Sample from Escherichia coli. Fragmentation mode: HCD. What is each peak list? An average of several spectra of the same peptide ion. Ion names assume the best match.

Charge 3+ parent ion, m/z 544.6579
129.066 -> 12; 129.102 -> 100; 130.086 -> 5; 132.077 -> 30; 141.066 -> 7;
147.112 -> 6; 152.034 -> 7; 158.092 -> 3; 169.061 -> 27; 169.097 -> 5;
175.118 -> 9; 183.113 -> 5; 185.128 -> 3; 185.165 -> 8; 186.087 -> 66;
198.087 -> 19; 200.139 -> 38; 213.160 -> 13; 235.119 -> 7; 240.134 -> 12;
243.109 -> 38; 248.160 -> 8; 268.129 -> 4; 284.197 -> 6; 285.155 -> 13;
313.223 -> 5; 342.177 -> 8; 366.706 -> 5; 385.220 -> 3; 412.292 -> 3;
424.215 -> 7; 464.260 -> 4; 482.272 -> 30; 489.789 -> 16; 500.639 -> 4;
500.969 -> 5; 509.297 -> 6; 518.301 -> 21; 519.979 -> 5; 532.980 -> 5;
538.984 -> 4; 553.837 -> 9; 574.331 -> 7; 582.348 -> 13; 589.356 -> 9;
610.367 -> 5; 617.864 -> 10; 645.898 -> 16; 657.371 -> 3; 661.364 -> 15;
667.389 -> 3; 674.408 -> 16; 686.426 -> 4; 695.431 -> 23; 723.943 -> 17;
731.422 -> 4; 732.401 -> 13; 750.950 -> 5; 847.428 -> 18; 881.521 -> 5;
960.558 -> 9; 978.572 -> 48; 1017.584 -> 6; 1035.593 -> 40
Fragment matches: 147.112 is y1 +K, 248.160 is y2 +T, 385.220 is y3 +H, 482.272 is y4 +P, 610.367 is y5 +K, 881.521 is y8 +GTI, 978.572 is y9 +P, 489.789 is y9²⁺, 582.348 is y10²⁺ +K(cam), 617.864 is y11²⁺ +A, 674.408 is y12²⁺ +L, 723.943 is y13²⁺ +V, 186.087 is b2 +GQ, 285.155 is b3 +V, 129.102 is y1-H2O, 130.086 is y1-NH3, 464.260 is y4-H2O, 960.558 is y9-H2O, 169.061 is b2-NH3, 268.129 is b3-NH3, 158.092 is a2, 538.984 is p-NH3³⁺, 284.197 is int. VLA
Likeliest peptide: GQVLAK(cam)PGTIKPHTK
Confidence in the match: 75%
Also possible: GQVLAKPGTIK(cam)PHTK 20%
Positional isomers that this scan does not fully resolve.